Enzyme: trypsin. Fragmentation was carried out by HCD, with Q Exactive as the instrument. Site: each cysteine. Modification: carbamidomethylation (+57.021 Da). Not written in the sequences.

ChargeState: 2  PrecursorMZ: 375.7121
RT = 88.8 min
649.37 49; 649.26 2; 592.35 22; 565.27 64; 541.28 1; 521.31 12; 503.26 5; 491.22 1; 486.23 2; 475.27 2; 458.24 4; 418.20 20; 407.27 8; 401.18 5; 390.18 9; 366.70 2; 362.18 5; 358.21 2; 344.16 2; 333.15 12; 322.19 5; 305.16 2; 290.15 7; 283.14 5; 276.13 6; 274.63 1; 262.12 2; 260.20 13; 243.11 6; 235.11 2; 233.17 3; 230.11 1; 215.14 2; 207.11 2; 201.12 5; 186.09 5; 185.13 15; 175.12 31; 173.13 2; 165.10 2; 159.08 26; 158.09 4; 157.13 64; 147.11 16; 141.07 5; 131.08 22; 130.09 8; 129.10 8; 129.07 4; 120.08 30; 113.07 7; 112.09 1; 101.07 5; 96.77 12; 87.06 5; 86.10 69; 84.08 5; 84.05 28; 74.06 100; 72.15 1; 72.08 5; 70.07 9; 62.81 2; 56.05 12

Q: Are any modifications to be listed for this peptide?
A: None to report.

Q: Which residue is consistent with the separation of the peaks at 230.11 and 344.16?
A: The gap amounts to 114.05; the matching residue is asparagine (N) at residue mass 114.04.

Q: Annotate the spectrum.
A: 147.11 y1, 260.20 y2, 407.27 y3, 521.31 y4, 592.35 y5, 649.37 y6, 159.08 b2, 230.11 b3, 344.16 b4, 491.22 b5, 129.10 y1-H2O, 130.09 y1-NH3, 141.07 b2-H2O, 74.06 a1, 131.08 a2, 366.70 parent-H2O^2, 101.07 int. GA-CO, 129.07 int. GA, 158.09 int. AN-CO, 186.09 int. AN, 243.11 int. GAN, 262.12 int. NF, 333.15 int. ANF, 390.18 int. GANF, 84.08 imm. K-NH3, 86.10 imm. L/I, 87.06 imm. N, 120.08 imm. F

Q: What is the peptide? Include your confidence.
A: TGANFLK
How sure: 0.99
Other contenders: nothing close

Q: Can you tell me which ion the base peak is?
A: At m/z 74.06 the ion is a1, which denotes the first residue (T), charge 1+, minus CO.

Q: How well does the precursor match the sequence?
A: The computed m/z is 375.7109; the error is therefore +3.3 ppm.

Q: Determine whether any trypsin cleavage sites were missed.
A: None.

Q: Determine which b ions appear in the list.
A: b2, b3, b4 and b5.